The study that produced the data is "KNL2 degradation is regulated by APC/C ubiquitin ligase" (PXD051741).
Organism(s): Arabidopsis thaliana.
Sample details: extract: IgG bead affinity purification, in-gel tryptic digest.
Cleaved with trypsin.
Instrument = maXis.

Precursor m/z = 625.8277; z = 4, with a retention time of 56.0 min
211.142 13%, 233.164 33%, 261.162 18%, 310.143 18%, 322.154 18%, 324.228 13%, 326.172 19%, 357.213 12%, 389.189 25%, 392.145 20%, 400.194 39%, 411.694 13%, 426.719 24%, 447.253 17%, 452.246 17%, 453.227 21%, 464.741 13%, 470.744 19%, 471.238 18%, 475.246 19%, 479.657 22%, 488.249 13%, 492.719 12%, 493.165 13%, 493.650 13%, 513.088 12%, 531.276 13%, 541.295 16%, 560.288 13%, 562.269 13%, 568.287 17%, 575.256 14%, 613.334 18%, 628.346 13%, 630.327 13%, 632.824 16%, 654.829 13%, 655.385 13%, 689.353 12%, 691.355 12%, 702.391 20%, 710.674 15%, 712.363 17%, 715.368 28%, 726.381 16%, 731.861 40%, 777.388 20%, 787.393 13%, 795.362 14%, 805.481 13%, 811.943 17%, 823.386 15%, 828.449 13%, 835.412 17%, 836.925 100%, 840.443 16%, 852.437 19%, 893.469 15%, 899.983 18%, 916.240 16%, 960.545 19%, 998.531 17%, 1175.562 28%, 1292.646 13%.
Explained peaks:
a2 233.164
b2 261.162
internal PLI 324.228
internal DPL 326.172
internal IKD 357.213
internal FED 392.145
y4 452.246
y13 3+ 488.249
y6 702.391
b6 715.368
y13 2+ 731.861
b7 828.449
y15 2+ 836.925
y16 2+ 893.469
y18 2+ 998.531
y10 1175.562
Proposed sequence: LFEDPLIPLSSIKDDDHLAAYK
Confidence: strong
Elemental formula: C115H178N26O36
Monoisotopic mass: 2499.2897 Da
Error: -3.2 ppm
Share of listed intensity explained: 34%
Bonds covered: 8 of 21
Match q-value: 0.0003